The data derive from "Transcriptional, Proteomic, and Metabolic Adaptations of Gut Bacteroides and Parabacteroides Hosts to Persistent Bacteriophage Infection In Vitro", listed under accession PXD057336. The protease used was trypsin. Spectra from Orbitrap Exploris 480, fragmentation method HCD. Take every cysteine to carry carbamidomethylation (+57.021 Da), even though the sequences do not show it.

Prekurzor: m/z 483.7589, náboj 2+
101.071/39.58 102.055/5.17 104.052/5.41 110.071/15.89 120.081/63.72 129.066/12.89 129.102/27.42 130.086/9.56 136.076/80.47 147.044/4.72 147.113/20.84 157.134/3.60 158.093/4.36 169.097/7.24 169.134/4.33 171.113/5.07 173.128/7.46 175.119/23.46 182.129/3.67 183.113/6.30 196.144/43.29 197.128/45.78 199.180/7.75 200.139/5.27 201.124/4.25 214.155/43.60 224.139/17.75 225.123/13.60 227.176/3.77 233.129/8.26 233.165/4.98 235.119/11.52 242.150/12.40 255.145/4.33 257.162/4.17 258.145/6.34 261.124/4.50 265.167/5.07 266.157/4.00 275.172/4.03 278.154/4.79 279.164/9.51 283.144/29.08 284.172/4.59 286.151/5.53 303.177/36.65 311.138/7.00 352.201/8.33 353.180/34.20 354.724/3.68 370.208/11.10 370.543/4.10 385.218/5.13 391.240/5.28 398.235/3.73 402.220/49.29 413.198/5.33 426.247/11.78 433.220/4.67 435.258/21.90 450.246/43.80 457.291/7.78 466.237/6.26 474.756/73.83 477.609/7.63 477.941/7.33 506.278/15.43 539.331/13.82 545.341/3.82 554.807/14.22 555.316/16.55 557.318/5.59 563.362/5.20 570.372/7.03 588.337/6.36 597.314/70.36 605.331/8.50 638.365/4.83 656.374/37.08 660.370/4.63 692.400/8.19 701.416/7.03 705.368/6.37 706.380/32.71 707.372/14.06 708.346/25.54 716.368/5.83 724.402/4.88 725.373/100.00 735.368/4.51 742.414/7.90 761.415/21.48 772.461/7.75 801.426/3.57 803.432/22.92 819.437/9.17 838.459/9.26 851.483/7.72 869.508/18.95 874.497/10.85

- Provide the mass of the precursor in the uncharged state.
  Computed: 965.503 Da. Method: (m/z − 1.00728) × 2.

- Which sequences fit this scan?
  - QIQFFGAR (prob. 0.90)

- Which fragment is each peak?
  101.071 is a1 | 120.081 is Imm-F | 129.066 is internal GA | 158.093 is y1-NH3 | 175.119 is y1 | 214.155 is a2 | 224.139 is b2-H2O | 225.123 is b2-NH3 | 242.150 is b2 | 286.151 is y3-NH3 | 303.177 is y3 | 352.201 is b3-H2O | 353.180 is b3-NH3 | 370.208 is b3 | 433.220 is y4-NH3 | 450.246 is y4 | 474.756 is prec-H2O(2+) | 597.314 is y5 | 708.346 is y6-NH3 | 725.373 is y6 | 838.459 is y7
Probable co-eluting peptide: KILADGGSIIIGSHLGRPK, charge 4, m/z 483.79; its peaks: 147.113 is y1 | 457.291 is y4 | 570.372 is y5 | 742.414 is b8 | 851.483 is y8